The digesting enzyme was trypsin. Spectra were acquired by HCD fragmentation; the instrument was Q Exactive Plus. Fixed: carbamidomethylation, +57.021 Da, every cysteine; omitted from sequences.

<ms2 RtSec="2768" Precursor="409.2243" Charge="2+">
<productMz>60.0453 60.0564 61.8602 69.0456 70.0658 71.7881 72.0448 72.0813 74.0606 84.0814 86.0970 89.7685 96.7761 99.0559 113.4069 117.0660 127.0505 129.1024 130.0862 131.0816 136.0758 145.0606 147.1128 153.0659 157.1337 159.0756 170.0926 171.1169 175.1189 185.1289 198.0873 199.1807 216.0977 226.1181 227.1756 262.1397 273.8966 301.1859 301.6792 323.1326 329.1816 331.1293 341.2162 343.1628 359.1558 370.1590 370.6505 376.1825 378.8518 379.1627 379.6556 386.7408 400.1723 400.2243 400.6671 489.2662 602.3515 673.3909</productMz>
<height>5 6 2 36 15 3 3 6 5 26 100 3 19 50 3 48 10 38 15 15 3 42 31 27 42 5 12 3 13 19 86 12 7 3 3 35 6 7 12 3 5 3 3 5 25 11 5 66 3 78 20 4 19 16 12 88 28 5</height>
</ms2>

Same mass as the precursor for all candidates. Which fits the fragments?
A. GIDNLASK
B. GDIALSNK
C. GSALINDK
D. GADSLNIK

Answer: C

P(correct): 99%
What each peak is:
60.05  immonium S
84.08  immonium K-NH3
86.10  immonium L/I
117.07  a2
127.05  b2-H2O
129.10  y1-H2O
130.09  y1-NH3
131.08  int(SA-CO)
145.06  b2
147.11  y1
157.13  int(AL-CO)
159.08  int(SA)
185.13  int(AL)
198.09  b3-H2O
199.18  int(LI-CO)
216.10  b3
227.18  int(LI)
262.14  y2
301.19  a4
301.68  y5²⁺
329.18  b4
341.22  int(LIN)
343.16  int(IND)
359.16  y3-NH3
376.18  y3
489.27  y4
602.35  y5
673.39  y6